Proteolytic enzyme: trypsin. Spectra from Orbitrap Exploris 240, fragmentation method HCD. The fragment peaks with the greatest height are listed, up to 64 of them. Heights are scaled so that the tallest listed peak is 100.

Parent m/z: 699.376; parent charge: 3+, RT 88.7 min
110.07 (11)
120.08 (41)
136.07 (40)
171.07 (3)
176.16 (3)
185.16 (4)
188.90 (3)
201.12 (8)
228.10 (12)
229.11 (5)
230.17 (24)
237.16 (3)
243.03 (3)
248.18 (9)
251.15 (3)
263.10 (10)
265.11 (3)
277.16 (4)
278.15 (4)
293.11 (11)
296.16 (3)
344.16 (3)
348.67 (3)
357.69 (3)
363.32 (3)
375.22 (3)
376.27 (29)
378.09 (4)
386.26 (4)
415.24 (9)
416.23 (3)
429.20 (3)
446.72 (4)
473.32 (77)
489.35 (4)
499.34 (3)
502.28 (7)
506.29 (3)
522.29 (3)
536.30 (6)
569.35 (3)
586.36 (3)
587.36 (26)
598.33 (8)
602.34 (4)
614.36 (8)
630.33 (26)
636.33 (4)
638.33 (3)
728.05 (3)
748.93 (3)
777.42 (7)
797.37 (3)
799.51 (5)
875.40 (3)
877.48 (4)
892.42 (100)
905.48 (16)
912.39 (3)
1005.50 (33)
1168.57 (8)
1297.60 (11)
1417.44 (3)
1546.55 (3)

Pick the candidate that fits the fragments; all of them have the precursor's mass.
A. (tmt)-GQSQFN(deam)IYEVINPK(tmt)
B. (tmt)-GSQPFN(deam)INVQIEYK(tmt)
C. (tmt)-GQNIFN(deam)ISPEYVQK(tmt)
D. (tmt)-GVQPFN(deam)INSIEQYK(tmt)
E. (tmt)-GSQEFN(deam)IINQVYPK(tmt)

(A)

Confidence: 0.98
Labelled peaks:
892.42: b6
473.32: y2
120.08: immonium F
136.07: immonium Y
1005.50: b7
376.27: y1
630.33: b4
587.36: y3
230.17: whole tag
905.48: y13²⁺
293.11: int YE
1297.60: b9
263.10: int FN(deam)
415.24: b2
1168.57: b8
201.12: int N(deam)I-CO
502.28: b3
799.51: y5
229.11: int N(deam)I
602.34: a4
237.16: y2²⁺
875.40: b6-NH3
265.11: int YE-CO